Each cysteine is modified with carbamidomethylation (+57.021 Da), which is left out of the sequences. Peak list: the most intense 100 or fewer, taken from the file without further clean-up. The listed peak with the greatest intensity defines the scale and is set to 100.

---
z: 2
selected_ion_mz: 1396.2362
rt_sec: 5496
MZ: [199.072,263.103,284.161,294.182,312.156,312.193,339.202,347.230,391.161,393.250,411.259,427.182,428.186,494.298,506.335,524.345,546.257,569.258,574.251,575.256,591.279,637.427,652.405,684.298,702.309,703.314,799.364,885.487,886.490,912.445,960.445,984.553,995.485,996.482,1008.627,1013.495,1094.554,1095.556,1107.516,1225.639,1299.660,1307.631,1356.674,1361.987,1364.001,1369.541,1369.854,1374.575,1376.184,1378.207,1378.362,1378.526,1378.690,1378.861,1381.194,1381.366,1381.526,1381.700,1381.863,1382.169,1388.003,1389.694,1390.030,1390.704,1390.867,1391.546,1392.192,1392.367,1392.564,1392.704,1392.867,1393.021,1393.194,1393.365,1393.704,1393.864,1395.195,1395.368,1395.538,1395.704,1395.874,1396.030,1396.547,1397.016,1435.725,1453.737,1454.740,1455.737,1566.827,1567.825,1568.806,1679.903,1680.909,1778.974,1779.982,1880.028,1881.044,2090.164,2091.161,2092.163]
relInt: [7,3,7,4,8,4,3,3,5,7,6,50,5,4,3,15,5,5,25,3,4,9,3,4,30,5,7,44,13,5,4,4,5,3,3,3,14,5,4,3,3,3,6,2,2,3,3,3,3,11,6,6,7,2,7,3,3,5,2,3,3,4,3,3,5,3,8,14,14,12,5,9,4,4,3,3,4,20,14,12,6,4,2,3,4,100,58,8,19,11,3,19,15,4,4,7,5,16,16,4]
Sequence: (+26)-DGIDFQPITVLLPGGEEVPFFFTVK
Estimated probability: 90%
Calculated monoisotopic mass: 2790.4520 Da
Mass error: +2.1 ppm
Matched intensity: 70%
Backbone bonds with an ion: 17 of 24
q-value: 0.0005
Protein: Photosystem II extrinsic protein O (psbO, P10549)
Species: Synechocystis sp.
Precursor neutral mass: 2790.458 Da
Order not shown by the fragments: D1-G2, G15-E17, P19-F21, T23-K25
Peak labels:
* 199.072 = b_2
* 263.103 = DF internal
* 284.161 = a_3
* 294.182 = PIT-H2O internal
* 312.156 = b_3
* 312.193 = PIT internal
* 339.202 = QPI internal
* 347.230 = y_3
* 391.161 = DFQ internal
* 411.259 = PITV internal
* 427.182 = b_4
* 428.186 = b_4 13C
* 494.298 = y_4
* 524.345 = PITVL internal
* 546.257 = a_5
* 569.258 = PGGEEV internal
* 574.251 = b_5
* 575.256 = b_5 13C
* 637.427 = PITVLL internal
* 684.298 = b_6-H2O
* 702.309 = b_6
* 703.314 = b_6 13C
* 799.364 = b_7
* 885.487 = y_7
* 886.490 = y_7 13C
* 912.445 = b_8
* 984.553 = y_8
* 995.485 = b_9-H2O
* 996.482 = b_9-H2O 13C
* 1013.495 = b_9
* 1094.554 = b_10-H2O
* 1095.556 = b_10-H2O 13C
* 1225.639 = b_11
* 1299.660 = y_11
* 1356.674 = y_12
* 1435.725 = y_13-H2O
* 1453.737 = y_13
* 1454.740 = y_13 13C
* 1455.737 = y_13 13C2
* 1566.827 = y_14
* 1567.825 = y_14 13C
* 1679.903 = y_15
* 1680.909 = y_15 13C
* 1778.974 = y_16
* 1779.982 = y_16 13C
* 1880.028 = y_17
* 1881.044 = y_17 13C
* 2090.164 = y_19
* 2091.161 = y_19 13C
* 2092.163 = y_19 13C2

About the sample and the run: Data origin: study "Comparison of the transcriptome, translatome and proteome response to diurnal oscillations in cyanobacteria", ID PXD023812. The sample derives from Synechocystis sp. PCC 6803 substr. GT-I. Sample details: strain: PCC 6803 substrain GT-I; material: cells; medium: BG-11; setting: turbidostat photobioreactor, artificial day-night light regime, 7% CO2. The proteins had been digested by trypsin. Precursors were fragmented using HCD; instrument: Q Exactive HF.